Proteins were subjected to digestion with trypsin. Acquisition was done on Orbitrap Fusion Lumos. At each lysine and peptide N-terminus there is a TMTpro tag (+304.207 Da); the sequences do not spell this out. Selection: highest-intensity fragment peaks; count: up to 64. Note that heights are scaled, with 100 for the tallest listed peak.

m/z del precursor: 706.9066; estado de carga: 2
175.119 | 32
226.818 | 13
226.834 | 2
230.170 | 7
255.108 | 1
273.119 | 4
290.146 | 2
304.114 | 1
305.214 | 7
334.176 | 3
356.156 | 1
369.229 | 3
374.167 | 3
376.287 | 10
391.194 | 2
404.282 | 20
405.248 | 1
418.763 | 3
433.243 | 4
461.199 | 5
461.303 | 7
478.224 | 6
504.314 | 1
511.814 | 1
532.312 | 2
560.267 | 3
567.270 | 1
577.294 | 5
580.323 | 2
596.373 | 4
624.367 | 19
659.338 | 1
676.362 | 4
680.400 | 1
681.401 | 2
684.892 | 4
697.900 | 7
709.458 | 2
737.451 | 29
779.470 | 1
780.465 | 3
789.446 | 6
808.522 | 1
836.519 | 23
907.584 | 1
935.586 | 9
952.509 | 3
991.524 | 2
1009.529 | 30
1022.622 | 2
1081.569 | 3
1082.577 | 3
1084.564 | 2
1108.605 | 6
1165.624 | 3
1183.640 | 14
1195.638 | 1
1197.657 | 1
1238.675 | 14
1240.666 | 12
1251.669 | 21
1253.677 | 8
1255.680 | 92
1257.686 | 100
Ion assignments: y(1) +R (175.119) | y(2) +D (290.146) | y(3) +T (391.194) | y(4) +S (478.224) | y(5) +V (577.294) | y(6) +V (676.362) | y(7) +L (789.446) | y(8) +Y (952.509) | y(9) +G (1009.529) | b(1) +V (404.282) | b(2) +G (461.303) | b(3) +Y (624.367) | b(4) +L (737.451) | b(5) +V (836.519) | b(6) +V (935.586) | b(7) +S (1022.622) | y(2)-NH3 (273.119) | y(3)-NH3 (374.167) | y(4)-NH3 (461.199) | y(5)-NH3 (560.267) | y(6)-NH3 (659.338) | y(9)-H2O (991.524) | a(1) (376.287) | a(3) (596.373) | a(4) (709.458) | a(5) (808.522) | parent-H2O²⁺ (697.900) | internal STD (304.114) | internal GYL (334.176) | internal GYLV (433.243) | whole tag (305.214)
Best match: VGYLVVSTDR (prob. 0.99)
Monoisotopic mass: 1411.7996 Da; Error: -0.7 ppm; Explained intensity: 44%; Cleavages seen: 9 of 9; Observed mass: 1411.799 Da